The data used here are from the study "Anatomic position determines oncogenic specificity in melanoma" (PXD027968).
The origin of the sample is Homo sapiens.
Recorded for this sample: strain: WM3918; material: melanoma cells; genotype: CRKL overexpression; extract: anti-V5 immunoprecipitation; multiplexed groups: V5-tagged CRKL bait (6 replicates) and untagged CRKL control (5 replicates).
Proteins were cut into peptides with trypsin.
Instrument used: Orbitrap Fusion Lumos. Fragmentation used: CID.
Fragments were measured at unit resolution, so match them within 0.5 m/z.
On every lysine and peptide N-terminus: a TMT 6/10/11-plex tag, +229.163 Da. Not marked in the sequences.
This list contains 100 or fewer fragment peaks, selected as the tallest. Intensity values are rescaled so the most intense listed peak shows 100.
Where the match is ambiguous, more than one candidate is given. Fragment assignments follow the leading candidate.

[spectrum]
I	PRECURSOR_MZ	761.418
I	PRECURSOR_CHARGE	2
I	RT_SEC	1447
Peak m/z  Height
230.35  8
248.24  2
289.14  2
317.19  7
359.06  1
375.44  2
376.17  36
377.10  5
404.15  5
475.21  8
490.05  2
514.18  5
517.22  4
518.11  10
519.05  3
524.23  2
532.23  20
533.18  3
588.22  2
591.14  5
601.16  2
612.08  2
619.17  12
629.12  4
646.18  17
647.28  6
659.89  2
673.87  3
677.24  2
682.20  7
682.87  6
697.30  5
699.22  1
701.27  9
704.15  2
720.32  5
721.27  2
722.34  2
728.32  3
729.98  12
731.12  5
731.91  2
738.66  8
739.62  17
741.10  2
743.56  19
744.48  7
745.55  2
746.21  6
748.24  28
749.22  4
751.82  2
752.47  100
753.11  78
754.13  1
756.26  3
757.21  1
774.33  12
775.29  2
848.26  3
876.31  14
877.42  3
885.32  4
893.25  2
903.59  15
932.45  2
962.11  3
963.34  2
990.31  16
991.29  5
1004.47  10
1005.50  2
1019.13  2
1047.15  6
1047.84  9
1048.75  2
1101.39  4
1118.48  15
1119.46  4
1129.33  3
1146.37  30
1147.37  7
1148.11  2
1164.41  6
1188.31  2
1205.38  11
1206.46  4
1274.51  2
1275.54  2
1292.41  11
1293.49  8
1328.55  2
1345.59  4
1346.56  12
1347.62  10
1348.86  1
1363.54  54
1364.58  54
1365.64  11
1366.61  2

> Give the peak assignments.
376.17: y(1); 475.21: y(2); 532.23: y(3); 646.18: y(4); 774.33: y(5); 1004.47: y(7); 1118.48: y(8); 1205.38: y(9); 317.19: b(1); 404.15: b(2); 518.11: b(3); 619.17: b(4); 748.24: b(5); 876.31: b(6); 990.31: b(7); 1146.37: b(9); 514.18: y(3)-H2O; 885.32: y(6)-H2O; 1101.39: y(8)-NH3; 601.16: b(4)-H2O; 1129.33: b(9)-NH3; 490.05: a(3); 591.14: a(4); 848.26: a(6); 752.47: precursor-H2O²⁺; 753.11: precursor-NH3²⁺; 377.10: y(1) M+1; 519.05: b(3) M+1; 533.18: y(3) M+1; 647.28: y(4) M+1; 749.22: b(5) M+1; 775.29: y(5) M+1; 877.42: b(6) M+1; 991.29: b(7) M+1; 1005.50: y(7) M+1; 1119.46: y(8) M+1; 1147.37: b(9) M+1; 1206.46: y(9) M+1

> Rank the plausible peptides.
SSNTEQNGVK
Reliability: confident
Other contenders: none found

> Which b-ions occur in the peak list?
b1, b2, b3, b4, b5, b6, b7 and b9.

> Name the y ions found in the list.
y1, y2, y3, y4, y5, y7, y8 and y9.